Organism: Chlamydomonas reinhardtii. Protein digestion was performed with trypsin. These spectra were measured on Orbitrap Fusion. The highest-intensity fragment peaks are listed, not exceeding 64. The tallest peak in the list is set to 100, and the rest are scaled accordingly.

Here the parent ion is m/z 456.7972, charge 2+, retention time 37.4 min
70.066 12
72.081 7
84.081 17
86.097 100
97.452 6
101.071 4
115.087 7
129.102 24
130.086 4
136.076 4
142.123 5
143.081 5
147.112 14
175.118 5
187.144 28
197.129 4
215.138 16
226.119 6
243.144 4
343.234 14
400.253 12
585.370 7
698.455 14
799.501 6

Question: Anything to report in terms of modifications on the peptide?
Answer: No modification to report.

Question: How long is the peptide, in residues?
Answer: 8 residues in total.

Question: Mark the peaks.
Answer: 147.112 is y1, 343.234 is y3, 585.370 is y5, 698.455 is y6, 799.501 is y7, 400.253 is y7^2, 215.138 is b2, 129.102 is y1-H2O, 130.086 is y1-NH3, 197.129 is b2-H2O, 187.144 is a2, 243.144 is NK internal, 70.066 is immonium P, 72.081 is immonium V, 84.081 is immonium K-NH3, 86.097 is immonium L/I

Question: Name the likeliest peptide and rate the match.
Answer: ITINKPVK
Confidence: 99%

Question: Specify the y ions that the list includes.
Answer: y1, y3, y5, y6 and y7.

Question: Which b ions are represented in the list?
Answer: b2.